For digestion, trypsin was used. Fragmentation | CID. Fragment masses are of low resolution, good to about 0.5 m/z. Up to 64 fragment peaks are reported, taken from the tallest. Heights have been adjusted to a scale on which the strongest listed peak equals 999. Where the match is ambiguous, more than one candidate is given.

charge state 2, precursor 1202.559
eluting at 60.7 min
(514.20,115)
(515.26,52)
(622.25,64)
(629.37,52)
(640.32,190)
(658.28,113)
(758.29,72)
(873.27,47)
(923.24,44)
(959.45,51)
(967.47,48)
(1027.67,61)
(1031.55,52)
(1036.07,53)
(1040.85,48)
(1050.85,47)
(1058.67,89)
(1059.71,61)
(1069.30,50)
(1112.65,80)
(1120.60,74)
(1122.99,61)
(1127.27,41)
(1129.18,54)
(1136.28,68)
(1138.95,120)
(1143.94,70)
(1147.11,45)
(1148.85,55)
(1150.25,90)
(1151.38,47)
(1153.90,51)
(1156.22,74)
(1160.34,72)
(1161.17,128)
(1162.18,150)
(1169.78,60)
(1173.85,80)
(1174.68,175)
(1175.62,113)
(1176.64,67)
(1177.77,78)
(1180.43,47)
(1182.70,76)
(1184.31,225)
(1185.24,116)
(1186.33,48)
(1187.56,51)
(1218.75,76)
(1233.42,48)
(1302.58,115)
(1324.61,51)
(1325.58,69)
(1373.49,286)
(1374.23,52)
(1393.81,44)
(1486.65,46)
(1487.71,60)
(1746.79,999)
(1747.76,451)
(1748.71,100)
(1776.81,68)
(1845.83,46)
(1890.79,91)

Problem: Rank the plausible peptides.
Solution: VTGTAEVPYLADENADEDPELR (99%)

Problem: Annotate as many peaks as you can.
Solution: 1746.79 is y15 | 1747.76 is y15 iso1 | 1373.49 is y12 | 640.32 is b7-H2O | 1302.58 is y11 | 514.20 is y4 | 658.28 is b7 | 1890.79 is b18 | 1058.67 is y9 | 758.29 is y6 | 1059.71 is y9 iso1 | 515.26 is y4 iso1 | 1031.55 is b10 | 629.37 is y5 | 1187.56 is y10 | 873.27 is y7 | 1845.83 is y16 | 1486.65 is y13